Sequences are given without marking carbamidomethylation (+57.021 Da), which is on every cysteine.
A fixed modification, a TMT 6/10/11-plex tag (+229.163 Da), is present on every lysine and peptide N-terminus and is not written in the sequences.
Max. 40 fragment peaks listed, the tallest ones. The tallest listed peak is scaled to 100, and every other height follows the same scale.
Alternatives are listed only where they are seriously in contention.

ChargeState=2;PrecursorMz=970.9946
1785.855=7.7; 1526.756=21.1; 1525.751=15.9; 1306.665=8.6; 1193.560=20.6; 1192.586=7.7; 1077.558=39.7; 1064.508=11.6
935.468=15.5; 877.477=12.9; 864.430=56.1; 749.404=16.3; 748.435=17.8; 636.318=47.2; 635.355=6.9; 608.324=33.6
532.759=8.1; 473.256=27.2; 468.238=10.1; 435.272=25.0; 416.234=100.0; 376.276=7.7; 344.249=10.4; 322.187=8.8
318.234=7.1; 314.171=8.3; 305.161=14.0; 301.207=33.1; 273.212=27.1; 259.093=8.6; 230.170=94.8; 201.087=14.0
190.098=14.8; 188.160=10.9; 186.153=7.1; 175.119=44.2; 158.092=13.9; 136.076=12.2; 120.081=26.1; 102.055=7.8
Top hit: ADGYIDAEELAEIFR (confidence 99%)
Modifications: only the fixed ones | Molecular formula: C84[13C]4H134N19[15N]O29 | Intensity explained: 89% | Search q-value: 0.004 | Protein's organism: Mus musculus | Order not shown by the fragments: A11-E12
Peak annotations:
  175.119 y1 +R
  322.187 y2 +F
  435.272 y3 +I
  635.355 y5 +AE
  748.435 y6 +L
  877.477 y7 +E
  1077.558 y9 +AE
  1192.586 y10 +D
  1525.751 y13 +GYI
  301.207 b1 +A
  416.234 b2 +D
  473.256 b3 +G
  636.318 b4 +Y
  749.404 b5 +I
  864.430 b6 +D
  935.468 b7 +A
  1064.508 b8 +E
  1193.560 b9 +E
  158.092 y1-NH3
  305.161 y2-NH3
  273.212 a1
  608.324 a4
  201.087 int. AE
  259.093 int. EE
  314.171 int. ELA
  102.055 imm(E)
  120.081 imm(F)
  136.076 imm(Y)
  230.170 cleaved tag
  1526.756 y13 isotope

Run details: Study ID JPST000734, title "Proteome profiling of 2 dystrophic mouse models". The sample originates from Mus musculus. Conditions of this sample: strain: C57BL/6 background; material: tibialis anterior muscle; health: mixed: healthy and Duchenne muscular dystrophy models; multiplexed genotypes: wild type, mdx, mdx52 (3 mice each); fraction: IEF fraction 07. Cleavage enzyme: trypsin. Precursors were fragmented using HCD; instrument: Q Exactive.